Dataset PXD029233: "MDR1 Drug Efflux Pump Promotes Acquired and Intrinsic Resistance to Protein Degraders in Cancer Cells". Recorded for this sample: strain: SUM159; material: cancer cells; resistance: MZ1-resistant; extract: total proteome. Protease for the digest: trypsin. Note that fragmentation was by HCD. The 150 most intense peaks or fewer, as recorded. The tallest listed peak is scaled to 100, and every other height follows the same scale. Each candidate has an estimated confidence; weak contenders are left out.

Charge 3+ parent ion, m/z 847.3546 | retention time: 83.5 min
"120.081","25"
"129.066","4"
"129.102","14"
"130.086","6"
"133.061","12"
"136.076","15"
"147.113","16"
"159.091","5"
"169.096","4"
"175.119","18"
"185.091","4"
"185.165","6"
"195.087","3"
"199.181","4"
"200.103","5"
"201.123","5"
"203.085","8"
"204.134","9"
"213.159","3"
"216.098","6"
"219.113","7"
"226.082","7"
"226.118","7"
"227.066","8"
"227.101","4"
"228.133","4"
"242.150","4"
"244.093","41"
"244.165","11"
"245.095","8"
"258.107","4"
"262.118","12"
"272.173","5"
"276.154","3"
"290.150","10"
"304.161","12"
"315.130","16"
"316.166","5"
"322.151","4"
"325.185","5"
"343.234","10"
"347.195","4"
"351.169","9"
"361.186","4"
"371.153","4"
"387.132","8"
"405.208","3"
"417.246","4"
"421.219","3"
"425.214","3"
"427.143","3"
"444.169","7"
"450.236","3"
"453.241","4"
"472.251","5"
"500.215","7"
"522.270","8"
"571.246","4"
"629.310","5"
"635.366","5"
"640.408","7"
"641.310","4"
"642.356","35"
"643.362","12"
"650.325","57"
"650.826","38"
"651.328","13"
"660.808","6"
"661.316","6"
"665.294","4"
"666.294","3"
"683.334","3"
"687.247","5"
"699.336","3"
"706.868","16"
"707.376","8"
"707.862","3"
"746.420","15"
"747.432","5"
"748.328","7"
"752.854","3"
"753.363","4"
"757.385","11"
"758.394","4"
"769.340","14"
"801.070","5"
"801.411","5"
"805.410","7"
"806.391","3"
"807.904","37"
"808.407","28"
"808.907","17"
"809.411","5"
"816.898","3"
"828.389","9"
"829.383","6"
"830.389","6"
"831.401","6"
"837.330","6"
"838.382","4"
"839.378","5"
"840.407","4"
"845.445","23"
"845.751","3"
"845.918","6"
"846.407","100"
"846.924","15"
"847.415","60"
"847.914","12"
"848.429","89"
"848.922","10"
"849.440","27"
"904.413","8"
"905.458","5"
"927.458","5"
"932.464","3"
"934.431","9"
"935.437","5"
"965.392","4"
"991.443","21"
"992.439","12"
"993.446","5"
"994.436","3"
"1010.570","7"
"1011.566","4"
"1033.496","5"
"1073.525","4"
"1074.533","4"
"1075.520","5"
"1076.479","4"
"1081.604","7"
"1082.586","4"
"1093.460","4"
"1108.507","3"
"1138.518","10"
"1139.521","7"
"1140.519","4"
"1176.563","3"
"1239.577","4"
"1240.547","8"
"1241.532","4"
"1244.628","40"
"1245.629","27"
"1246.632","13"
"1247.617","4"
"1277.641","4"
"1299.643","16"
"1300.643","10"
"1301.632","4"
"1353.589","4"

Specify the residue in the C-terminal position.
Arginine, R.

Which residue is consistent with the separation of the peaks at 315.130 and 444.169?
Subtraction gives 129.039, which matches the residue mass of glutamate (E) (129.043).

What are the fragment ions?
175.119 -> y1; 304.161 -> y2; 417.246 -> y3; 642.356 -> y5; 757.385 -> y6; 904.413 -> y7; 991.443 -> y8; 1138.518 -> y9; 1239.577 -> y10; 244.093 -> b2; 315.130 -> b3; 444.169 -> b4; 226.082 -> b2-18; 227.066 -> b2-17; 427.143 -> b4-17; 216.098 -> a2; 120.081 -> imm(F); 245.095 -> b2 13C; 643.362 -> y5 13C; 758.394 -> y6 13C; 992.439 -> y8 13C; 993.446 -> y8 13C2; 1139.521 -> y9 13C; 1140.519 -> y9 13C2

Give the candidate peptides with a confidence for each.
DQAENEDGAQENTFSM[+15.9949]DPQLER, probability 99%

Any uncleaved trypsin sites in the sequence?
None.

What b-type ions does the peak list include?
b2, b3 and b4.

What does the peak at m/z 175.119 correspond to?
The annotation at m/z 175.119 is y1, which stands for the last residue (R), charge 1+.

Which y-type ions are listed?
y1, y2, y3, y5, y6, y7, y8, y9 and y10.